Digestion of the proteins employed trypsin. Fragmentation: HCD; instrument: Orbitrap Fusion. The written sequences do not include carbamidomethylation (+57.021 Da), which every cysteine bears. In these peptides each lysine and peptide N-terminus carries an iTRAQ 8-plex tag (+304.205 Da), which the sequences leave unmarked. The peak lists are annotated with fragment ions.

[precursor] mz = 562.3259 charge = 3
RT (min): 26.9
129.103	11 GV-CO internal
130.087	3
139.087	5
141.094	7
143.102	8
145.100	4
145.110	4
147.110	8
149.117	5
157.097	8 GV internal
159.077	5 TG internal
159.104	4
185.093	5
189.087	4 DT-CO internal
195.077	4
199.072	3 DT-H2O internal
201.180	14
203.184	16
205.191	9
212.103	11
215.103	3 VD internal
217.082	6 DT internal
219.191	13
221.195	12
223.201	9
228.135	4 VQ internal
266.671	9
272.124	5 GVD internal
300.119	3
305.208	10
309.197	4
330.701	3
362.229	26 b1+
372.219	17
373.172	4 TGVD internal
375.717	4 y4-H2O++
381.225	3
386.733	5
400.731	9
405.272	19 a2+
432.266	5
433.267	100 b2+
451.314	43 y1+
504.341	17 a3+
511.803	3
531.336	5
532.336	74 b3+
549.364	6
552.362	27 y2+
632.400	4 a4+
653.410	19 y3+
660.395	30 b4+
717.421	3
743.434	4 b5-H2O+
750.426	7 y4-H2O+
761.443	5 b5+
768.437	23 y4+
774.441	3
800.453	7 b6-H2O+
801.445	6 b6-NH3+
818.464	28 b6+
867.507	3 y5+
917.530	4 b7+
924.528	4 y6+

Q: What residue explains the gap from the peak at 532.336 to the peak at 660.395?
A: Difference 128.059, in line with glutamine (Q) (residue mass 128.059).

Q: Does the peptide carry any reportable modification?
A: No reportable modification.

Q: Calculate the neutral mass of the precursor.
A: Multiplying (m/z − 1.00728) by 3 gives a neutral mass of 1683.956 Da.

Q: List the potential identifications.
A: GAVQTGVDTTK (99%)

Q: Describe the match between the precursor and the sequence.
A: The calculated m/z equals 562.3278; accordingly, the error equals -3.4 ppm.

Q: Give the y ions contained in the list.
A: y1, y2, y3, y4, y5 and y6.

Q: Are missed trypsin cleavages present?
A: No.

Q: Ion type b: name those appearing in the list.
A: b1, b2, b3, b4, b5, b6 and b7.